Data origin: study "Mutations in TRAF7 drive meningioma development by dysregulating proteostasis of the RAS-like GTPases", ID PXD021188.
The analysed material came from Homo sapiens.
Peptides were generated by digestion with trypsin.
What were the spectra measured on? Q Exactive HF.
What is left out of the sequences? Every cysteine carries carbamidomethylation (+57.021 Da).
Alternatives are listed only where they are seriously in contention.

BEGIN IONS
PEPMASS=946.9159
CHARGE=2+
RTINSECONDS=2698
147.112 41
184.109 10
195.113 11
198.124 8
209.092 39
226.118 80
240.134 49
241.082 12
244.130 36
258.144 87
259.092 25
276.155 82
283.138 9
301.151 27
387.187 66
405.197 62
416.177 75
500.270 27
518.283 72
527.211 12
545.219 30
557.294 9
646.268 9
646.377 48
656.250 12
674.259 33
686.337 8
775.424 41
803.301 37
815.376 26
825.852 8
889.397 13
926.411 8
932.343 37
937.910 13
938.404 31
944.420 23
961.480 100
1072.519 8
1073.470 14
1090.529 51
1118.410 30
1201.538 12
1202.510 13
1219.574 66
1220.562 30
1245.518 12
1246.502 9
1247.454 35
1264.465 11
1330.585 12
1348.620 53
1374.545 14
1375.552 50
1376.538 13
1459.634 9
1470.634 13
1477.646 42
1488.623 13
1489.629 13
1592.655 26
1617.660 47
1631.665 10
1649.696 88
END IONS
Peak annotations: 147.112: y1 +K, 276.155: y2 +E, 405.197: y3 +E, 518.283: y4 +L, 646.377: y5 +K, 775.424: y6 +E, 961.480: y8 +GE, 1090.529: y9 +E, 1219.574: y10 +E, 1348.620: y11 +E, 1477.646: y12 +E, 1592.655: y13 +D, 1649.696: y14 +G, 889.397: y15^2+ +K, 244.130: b2 +DK, 301.151: b3 +G, 416.177: b4 +D, 545.219: b5 +E, 674.259: b6 +E, 803.301: b7 +E, 932.343: b8 +E, 1118.410: b10 +GE, 1247.454: b11 +E, 1375.552: b12 +K, 1488.623: b13 +L, 1617.660: b14 +E, 258.144: y2-18, 387.187: y3-18, 500.270: y4-18, 1072.519: y9-18, 1201.538: y10-18, 1330.585: y11-18, 1459.634: y12-18, 1631.665: y14-18, 226.118: b2-18, 283.138: b3-18, 527.211: b5-18, 656.250: b6-18, 1470.634: b13-18, 646.268: a6, 937.910: prec-18^2+, 938.404: prec-17^2+, 241.082: internal EE-18, 259.092: internal EE, 1489.629: b13 iso1
What it could be: {"DKGDEEEEGEEKLEEK": 0.99}
PTMs: none | Mass error: +0.1 ppm | Cleavages seen: 14 of 15 | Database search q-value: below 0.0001 | Protein match: Calnexin (CANX, P27824) | Position in protein: 536-551